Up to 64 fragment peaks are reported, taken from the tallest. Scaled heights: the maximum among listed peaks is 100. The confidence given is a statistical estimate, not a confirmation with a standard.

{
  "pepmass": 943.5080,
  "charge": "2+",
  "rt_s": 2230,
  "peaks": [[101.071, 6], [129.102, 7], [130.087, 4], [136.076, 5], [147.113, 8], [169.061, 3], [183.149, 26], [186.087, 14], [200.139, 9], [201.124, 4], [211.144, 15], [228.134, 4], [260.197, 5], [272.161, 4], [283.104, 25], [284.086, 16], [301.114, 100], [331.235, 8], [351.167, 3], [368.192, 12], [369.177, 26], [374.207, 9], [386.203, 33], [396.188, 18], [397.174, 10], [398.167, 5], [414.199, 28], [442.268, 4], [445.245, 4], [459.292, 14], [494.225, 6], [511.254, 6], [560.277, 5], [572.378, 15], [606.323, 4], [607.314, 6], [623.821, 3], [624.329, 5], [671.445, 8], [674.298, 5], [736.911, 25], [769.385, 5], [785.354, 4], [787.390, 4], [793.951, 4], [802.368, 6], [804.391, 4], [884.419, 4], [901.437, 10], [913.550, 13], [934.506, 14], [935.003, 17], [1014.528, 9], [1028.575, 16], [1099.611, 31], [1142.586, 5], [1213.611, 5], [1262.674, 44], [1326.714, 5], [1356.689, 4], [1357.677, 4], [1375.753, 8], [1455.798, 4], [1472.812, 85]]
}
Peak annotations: a1 (101.07); y1-H2O (129.10); y1-NH3 (130.09); Imm-Y (136.08); y1 (147.11); b2-NH3 (169.06); int. IP-CO (183.15); b2 (186.09); int. QV-CO (200.14); int. IP (211.14); int. QV (228.13); y2 (260.20); b3-H2O (283.10); b3-NH3 (284.09); b3 (301.11); y3 (331.24); int. PIY (374.21); a4 (386.20); b4-H2O (396.19); b4-NH3 (397.17); b4 (414.20); y4-NH3 (442.27); int. PIYA (445.25); y4 (459.29); b5-NH3 (494.23); b5 (511.25); y5 (572.38); b6-H2O (606.32); b6-NH3 (607.31); b6 (624.33); y6 (671.45); y13++ (736.91); b7-H2O (769.39); y8 (913.55); p-H2O++ (934.51); p-H2O++ iso1 (935.00); y9 (1028.58); y10 (1099.61); y11 (1262.67); y12 (1375.75); y13-NH3 (1455.80); y13 (1472.81)
Candidate peptides:
  QGDIPIYADNQVIQALK (0.99)
Molecular formula: C84H136N22O27 | Calculated mass: 1884.9945 Da | Explained intensity: 84% | From protein: Beta-lactamase domain protein (Celly_2736, F0RAJ0) | Observed mass: 1885.001 Da

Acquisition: Organisms in this study: Cellulophaga lytica and Pseudosulfitobacter pseudonitzschiae. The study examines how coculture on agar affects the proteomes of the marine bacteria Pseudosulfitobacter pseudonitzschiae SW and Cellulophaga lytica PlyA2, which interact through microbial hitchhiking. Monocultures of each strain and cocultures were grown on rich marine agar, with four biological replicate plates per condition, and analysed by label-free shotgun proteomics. Sample details: material: cells from agar colonies; medium: RMAR agar (1.2% agar). Digest: trypsin. Peptides were fragmented with HCD and the spectra were recorded on Orbitrap Exploris 480.